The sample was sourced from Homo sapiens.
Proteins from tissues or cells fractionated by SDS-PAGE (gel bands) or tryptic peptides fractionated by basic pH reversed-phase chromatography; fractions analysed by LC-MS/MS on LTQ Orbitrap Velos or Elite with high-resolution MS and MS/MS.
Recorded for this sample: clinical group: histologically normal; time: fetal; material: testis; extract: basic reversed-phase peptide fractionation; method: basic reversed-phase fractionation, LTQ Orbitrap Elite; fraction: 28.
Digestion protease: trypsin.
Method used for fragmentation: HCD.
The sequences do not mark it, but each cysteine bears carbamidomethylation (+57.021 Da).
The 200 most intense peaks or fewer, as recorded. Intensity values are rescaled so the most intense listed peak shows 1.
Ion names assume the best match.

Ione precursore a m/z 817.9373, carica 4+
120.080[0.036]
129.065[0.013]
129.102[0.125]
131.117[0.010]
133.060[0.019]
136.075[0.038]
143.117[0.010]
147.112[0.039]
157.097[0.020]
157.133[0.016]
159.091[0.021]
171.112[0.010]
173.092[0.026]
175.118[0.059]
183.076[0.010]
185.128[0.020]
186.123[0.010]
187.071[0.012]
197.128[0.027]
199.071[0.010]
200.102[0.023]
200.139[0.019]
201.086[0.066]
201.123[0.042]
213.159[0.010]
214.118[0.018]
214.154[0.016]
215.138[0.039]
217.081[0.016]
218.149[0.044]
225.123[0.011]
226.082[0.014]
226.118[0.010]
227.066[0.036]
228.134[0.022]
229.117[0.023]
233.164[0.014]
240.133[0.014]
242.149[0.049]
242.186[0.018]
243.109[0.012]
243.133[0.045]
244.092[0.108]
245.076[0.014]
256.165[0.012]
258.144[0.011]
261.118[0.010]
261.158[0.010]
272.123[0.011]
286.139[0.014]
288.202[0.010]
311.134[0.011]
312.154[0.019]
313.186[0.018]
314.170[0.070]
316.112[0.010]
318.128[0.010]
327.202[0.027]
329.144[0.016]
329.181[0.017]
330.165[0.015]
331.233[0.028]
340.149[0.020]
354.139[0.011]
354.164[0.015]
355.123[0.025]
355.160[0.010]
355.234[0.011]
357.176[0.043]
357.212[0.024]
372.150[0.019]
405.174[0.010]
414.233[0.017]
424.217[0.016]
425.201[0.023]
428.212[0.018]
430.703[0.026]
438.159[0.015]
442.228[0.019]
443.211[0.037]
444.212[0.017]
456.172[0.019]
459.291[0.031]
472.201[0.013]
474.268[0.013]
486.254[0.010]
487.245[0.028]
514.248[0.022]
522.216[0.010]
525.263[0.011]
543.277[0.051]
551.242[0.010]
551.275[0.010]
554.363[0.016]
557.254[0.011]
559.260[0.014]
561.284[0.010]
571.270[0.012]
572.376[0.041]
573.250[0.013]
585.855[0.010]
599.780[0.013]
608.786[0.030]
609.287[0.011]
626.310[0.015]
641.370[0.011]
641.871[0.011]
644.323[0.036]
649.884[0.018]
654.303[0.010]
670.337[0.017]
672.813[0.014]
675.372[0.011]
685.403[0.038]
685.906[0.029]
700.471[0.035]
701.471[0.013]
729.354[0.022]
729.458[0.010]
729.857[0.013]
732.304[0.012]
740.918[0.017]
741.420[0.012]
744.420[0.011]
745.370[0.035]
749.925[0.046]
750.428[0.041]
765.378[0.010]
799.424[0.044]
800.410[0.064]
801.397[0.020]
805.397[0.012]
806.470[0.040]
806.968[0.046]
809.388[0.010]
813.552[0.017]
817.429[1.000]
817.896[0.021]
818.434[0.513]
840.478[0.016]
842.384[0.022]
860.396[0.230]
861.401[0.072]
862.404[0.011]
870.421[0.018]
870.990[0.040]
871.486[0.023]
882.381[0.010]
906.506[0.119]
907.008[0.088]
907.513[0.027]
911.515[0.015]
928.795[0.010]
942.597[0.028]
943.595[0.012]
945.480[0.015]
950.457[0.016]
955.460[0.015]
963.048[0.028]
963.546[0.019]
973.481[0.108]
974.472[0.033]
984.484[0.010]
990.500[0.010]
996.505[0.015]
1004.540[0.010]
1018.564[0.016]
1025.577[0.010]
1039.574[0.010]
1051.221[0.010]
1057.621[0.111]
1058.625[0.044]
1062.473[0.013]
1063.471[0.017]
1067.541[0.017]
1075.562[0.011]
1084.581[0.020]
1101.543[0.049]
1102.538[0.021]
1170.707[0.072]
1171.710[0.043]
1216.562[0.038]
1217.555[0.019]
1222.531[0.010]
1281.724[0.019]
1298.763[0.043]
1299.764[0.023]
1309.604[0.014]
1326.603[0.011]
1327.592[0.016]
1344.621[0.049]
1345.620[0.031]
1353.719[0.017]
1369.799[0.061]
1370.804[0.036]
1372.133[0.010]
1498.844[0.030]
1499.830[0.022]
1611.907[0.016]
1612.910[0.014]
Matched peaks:
m/z 147.11: y1 +K
m/z 218.15: y2 +A
m/z 331.23: y3 +L
m/z 459.29: y4 +Q
m/z 572.38: y5 +L
m/z 700.47: y6 +K
m/z 813.55: y7 +L
m/z 942.60: y8 +E
m/z 1057.62: y9 +D
m/z 1170.71: y10 +I
m/z 585.86: y10++
m/z 1298.76: y11 +Q
m/z 649.88: y11++
m/z 1369.80: y12 +A
m/z 685.40: y12++
m/z 1498.84: y13 +Q[Deamidated]
m/z 749.93: y13++
m/z 806.47: y14++ +L
m/z 870.99: y15++ +E
m/z 906.51: y16++ +A
m/z 963.05: y17++ +I
m/z 1084.58: y19++ +DQ
m/z 242.19: b2 +KL
m/z 357.21: b3 +D
m/z 414.23: b4 +G
m/z 543.28: b5 +E
m/z 644.32: b6 +T
m/z 745.37: b7 +T
m/z 860.40: b8 +D
m/z 430.70: b8++
m/z 973.48: b9 +L
m/z 487.25: b9++
m/z 1101.54: b10 +Q
m/z 551.28: b10++
m/z 1216.56: b11 +D
m/z 608.79: b11++
m/z 1344.62: b12 +Q
m/z 672.81: b12++
m/z 729.35: b13++ +I
m/z 950.46: b17++
m/z 129.10: y1-H2O
m/z 200.14: y2-H2O
m/z 201.12: y2-NH3
m/z 641.37: y11-NH3++
m/z 740.92: y13-H2O++
m/z 1018.56: y18-NH3++
m/z 525.26: b5-H2O
m/z 626.31: b6-H2O
m/z 842.38: b8-H2O
m/z 599.78: b11-H2O++
m/z 1326.60: b12-H2O
m/z 1327.59: b12-NH3
m/z 945.48: a9
m/z 157.13: internal IA-CO
m/z 173.09: internal AE-CO
m/z 183.08: internal AE-H2O
m/z 185.13: internal IA
m/z 187.07: internal GE
m/z 199.07: internal TD-H2O
m/z 200.10: internal AQ
m/z 201.09: internal AE
m/z 214.15: internal LQ-CO
m/z 215.14: internal EL-CO
m/z 217.08: internal TD
m/z 225.12: internal EL-H2O
m/z 227.07: internal DE-H2O
m/z 229.12: internal LD
m/z 242.15: internal LQ
m/z 243.13: internal EL
m/z 244.09: internal QD
m/z 245.08: internal DE
m/z 286.14: internal LDG
m/z 312.15: internal TDL-H2O
m/z 313.19: internal QIA
m/z 314.17: internal IAE
m/z 318.13: internal TTD
m/z 329.14: internal Q[Deamidated]AQ
m/z 330.17: internal TDL
m/z 355.23: internal LQL
m/z 357.18: internal DLQ
m/z 372.15: internal QDQ
m/z 428.21: internal DQIA
m/z 442.23: internal QIAE
m/z 443.21: internal AELQ[Deamidated]
m/z 472.20: internal DLQD
m/z 486.25: internal DELK
m/z 444.21: internal AELQ[Deamidated] isotope
m/z 609.29: b11++ isotope
m/z 641.87: y11-NH3++ isotope
m/z 685.91: y12++ isotope
m/z 701.47: y6 isotope
m/z 729.86: b13++ isotope
m/z 741.42: y13-H2O++ isotope
m/z 750.43: y13++ isotope
m/z 806.97: y14++ isotope
m/z 861.40: b8 isotope
m/z 862.40: b8 2nd isotope
m/z 871.49: y15++ isotope
m/z 907.01: y16++ isotope
m/z 907.51: y16++ 2nd isotope
m/z 943.60: y8 isotope
m/z 963.55: y17++ isotope
m/z 1058.63: y9 isotope
m/z 1102.54: b10 isotope
m/z 1171.71: y10 isotope
m/z 1217.56: b11 isotope
m/z 1299.76: y11 isotope
m/z 1345.62: b12 isotope
m/z 1370.80: y12 isotope
Candidate: KLDGETTDLQDQIAELQ[Deamidated]AQIDELKLQLAK, very strong
Mods: deamidation on Q17; Formula: C141H238N36O52; Calculated mass: 3267.7086 Da; Error: +3.5 ppm; Intensity explained: 55%; Protein: Myosin-10 (MYH10, P35580); Observed mass: 3267.720 Da